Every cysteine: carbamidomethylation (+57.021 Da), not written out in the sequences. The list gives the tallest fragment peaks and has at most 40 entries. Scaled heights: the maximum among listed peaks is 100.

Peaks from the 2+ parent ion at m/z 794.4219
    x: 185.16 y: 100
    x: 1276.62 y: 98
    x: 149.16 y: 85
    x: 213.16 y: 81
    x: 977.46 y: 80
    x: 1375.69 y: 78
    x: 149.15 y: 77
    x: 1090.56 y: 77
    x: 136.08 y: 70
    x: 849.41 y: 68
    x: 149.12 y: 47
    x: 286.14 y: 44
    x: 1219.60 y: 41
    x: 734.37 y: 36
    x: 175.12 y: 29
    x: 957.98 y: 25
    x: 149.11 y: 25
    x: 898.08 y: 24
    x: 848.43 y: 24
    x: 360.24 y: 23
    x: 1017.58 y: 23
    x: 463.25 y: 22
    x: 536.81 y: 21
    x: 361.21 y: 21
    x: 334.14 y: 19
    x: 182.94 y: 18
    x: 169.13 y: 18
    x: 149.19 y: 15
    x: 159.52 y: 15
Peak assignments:
y1 +R: 175.12
y3 +SV: 361.21
y6 +ELM: 734.37
y7 +D: 849.41
y8 +Q: 977.46
y9 +L: 1090.56
y10 +E: 1219.60
y11 +G: 1276.62
y12 +V: 1375.69
b2 +LV: 213.16
a2: 185.16
internal VGE: 286.14
Matches:
* LVVGELQDELMSVR [99%]
Chemical formula: C68H118N18O23S; Calculated monoisotopic mass: 1586.8338 Da; Protein: EVI5-like protein (EVI5L, Q96CN4); Species: Homo sapiens; Neutral mass: 1586.829 Da

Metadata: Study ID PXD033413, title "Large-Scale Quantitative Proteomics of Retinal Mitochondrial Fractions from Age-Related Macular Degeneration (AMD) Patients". The sample comes from Homo sapiens. Proteolytic enzyme: trypsin. Note that the instrument was Orbitrap Fusion Lumos.